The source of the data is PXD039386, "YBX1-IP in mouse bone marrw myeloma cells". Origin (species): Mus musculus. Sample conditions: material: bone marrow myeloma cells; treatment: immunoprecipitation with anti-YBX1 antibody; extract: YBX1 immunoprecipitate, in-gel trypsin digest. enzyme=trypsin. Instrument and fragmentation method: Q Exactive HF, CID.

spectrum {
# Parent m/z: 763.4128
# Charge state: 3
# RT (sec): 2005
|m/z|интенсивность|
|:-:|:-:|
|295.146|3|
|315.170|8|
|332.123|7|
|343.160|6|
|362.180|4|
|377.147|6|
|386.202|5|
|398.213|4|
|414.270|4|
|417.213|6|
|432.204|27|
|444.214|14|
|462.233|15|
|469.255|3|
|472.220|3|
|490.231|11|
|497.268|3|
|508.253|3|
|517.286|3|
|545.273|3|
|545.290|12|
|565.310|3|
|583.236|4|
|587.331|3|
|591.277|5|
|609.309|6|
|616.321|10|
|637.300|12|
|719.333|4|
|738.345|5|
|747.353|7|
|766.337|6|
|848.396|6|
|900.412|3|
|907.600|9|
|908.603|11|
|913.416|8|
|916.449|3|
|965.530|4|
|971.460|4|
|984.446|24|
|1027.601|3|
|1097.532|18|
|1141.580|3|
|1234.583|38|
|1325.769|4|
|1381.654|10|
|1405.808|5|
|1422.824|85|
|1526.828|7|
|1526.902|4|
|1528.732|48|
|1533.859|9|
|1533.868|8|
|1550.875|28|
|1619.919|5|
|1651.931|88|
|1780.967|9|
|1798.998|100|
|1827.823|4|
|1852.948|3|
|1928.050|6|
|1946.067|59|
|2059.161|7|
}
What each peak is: {"y9": 1027.60, "y12 +NAL": 1325.77, "y13 +P": 1422.82, "y14 +Q": 1550.88, "y15 +T": 1651.93, "y16 +F": 1799.00, "y17 +F": 1946.07, "y18 +L": 2059.16, "b4": 343.16, "b5 +F": 490.23, "b6 +F": 637.30, "b7 +T": 738.35, "y13-NH3": 1405.81, "y14-NH3": 1533.86, "y17-H2O": 1928.05, "b5-H2O": 472.22, "b8-H2O": 848.40, "a4": 315.17, "a5": 462.23, "a6": 609.31, "int. FF": 295.15}
Peptide call: GGDLFFTQPNALTVTAQVRPR - 0.90
Modified residues: none
Chemical formula: C102H162N30O30
Mass error: +4.0 ppm
Intensity explained: 56%
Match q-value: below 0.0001
Protein: Prolyl 3-hydroxylase 3 (P3h3, Q8CG70)
Taxon: Mus musculus
Neutral mass: 2287.217 Da
Residues the ladder does not order: G1-D3, N10-L12, T13-R21